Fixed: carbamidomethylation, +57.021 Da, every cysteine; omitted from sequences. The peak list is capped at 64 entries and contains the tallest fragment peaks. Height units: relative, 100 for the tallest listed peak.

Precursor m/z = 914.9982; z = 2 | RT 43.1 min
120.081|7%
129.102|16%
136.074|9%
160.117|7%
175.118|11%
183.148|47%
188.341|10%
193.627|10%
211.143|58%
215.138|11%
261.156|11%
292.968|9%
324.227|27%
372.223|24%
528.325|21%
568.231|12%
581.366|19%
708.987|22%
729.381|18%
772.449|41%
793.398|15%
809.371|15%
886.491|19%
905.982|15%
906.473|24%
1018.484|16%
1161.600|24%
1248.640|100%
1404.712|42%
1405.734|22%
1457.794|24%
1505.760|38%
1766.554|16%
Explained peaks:
372.223,y3 +PQK
528.325,y4 +R
772.449,y6 +PF
886.491,y7 +N
1161.600,y10 +SST
1248.640,y11 +S
1404.712,y13 +GV
1505.760,y14 +T
211.143,b2 +PL
324.227,b3 +L
581.366,b6 +TGV
1457.794,b14
729.381,b14²⁺
129.102,y1-H2O
183.148,a2
905.982,p-H2O²⁺
906.473,p-NH3²⁺
215.138,LT internal
120.081,immonium F
Best match: PLLTGVSSSTNPFRPQK
Certainty: 0.99
PTMs: none | Molecular formula: C81H133N23O25 | Order taken from the database: P1-L2, G5-V6, S8-T10, P12-F13, P15-K17

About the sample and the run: The specimen is from Homo sapiens. The spectra were recorded with HCD fragmentation.